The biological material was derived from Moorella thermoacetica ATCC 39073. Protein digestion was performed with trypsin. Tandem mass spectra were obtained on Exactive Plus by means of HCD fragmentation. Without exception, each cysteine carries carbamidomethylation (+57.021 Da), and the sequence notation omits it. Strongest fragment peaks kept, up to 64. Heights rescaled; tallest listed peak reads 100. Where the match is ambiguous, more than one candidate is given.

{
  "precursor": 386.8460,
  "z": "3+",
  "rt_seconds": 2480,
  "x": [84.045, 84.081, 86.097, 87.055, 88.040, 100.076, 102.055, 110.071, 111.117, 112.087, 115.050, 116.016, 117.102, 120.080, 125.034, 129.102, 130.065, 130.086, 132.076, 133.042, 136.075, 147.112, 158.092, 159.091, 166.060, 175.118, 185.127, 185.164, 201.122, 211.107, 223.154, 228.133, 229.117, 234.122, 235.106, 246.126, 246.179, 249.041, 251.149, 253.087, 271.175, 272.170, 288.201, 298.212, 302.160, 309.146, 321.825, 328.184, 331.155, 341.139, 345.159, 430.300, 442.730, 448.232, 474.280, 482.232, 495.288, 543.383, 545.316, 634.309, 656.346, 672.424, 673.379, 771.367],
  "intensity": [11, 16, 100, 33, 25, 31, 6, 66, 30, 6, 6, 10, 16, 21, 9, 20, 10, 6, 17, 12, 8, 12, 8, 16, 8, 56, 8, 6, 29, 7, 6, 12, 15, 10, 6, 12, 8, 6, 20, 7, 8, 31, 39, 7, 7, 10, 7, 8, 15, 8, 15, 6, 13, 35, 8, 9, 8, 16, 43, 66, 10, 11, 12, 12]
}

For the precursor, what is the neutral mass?
Neutral mass: 1157.516 Da; formula: (m/z − 1.00728) × 3.

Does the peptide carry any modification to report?
No modifications to list.

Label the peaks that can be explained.
  175.118 y1 +R
  288.201 y2 +L
  448.232 y3 +C
  634.309 y4 +W
  771.367 y5 +H
  442.730 y6^2 +L
  158.092 y1-NH3
  271.175 y2-NH3
  309.146 y4-NH3^2
  87.055 a1
  223.154 internal LH-CO
  251.149 internal LH
  86.097 imm L/I
  110.071 imm H
  112.087 imm R-NH3
  133.042 imm C(cam)
  159.091 imm W

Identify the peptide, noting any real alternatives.
NCLHWCLR
Probability correct: 90%